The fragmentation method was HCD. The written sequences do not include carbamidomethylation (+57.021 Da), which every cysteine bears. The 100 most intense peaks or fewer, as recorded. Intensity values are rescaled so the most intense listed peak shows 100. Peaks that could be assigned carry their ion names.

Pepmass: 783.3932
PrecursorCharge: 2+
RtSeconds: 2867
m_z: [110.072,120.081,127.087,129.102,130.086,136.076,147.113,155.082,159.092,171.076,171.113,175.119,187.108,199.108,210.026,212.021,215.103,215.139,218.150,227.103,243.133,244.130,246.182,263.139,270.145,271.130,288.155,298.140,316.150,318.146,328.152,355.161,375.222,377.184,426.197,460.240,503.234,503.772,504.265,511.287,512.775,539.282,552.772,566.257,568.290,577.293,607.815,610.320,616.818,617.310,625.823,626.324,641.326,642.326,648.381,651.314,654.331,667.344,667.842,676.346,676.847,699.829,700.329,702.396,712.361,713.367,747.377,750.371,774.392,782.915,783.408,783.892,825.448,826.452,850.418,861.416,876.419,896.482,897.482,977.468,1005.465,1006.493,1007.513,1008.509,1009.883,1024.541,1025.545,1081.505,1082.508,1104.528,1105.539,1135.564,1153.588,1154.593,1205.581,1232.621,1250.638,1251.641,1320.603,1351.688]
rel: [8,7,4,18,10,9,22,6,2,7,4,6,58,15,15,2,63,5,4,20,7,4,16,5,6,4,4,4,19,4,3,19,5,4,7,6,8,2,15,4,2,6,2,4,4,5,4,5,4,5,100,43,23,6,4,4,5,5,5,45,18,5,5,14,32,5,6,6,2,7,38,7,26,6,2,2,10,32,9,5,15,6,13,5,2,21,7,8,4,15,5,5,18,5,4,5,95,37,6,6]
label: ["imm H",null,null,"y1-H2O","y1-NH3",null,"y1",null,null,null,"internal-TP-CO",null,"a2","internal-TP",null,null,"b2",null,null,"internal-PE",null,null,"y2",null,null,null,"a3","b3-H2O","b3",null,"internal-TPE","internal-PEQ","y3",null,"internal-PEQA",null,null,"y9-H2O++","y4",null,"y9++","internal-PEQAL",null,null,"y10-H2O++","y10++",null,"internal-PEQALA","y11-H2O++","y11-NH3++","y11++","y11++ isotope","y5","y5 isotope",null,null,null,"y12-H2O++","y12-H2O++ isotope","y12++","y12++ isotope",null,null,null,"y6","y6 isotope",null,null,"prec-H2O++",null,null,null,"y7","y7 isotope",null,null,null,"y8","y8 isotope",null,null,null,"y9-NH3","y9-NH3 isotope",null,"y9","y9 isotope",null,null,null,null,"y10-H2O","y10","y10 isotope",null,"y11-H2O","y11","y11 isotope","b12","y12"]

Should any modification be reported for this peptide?
No modification to report.

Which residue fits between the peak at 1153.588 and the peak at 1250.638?
Observed 97.050, residue mass 97.053, matched to proline (P).

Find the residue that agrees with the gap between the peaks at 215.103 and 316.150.
Here the gap is 101.047, a match for threonine (T) with its residue mass of 101.048.

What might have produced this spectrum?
{"DVTPEQALAHEEVK": 0.99}